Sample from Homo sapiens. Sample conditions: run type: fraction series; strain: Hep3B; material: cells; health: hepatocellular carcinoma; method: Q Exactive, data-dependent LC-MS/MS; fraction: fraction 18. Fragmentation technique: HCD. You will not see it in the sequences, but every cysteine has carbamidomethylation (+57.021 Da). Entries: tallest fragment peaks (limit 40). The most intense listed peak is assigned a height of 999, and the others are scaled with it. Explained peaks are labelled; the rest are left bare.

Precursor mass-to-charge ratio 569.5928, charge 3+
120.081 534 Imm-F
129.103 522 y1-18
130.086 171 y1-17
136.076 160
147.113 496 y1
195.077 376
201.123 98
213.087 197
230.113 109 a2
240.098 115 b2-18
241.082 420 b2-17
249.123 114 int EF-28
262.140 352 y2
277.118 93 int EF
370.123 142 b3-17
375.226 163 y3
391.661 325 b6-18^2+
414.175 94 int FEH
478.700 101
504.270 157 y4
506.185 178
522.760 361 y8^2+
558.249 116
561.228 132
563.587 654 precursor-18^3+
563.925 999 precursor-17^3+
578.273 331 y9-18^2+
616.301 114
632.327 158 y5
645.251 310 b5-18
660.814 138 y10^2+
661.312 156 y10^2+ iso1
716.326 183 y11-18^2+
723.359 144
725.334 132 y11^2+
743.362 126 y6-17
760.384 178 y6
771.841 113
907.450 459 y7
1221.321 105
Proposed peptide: QEEFEHFQQELDK [0.99]
Modified residues: none
Chemical formula: C75H107N19O27
Precursor mass error: -1.1 ppm
Explained intensity: 81%
Bonds covered: 10 of 12
Source protein: Protein ERGIC-53 (LMAN1, P49257)
Location: 290-302
Precursor neutral mass: 1705.757 Da
Residues whose order the peaks leave open: Q1-E2, F4-E5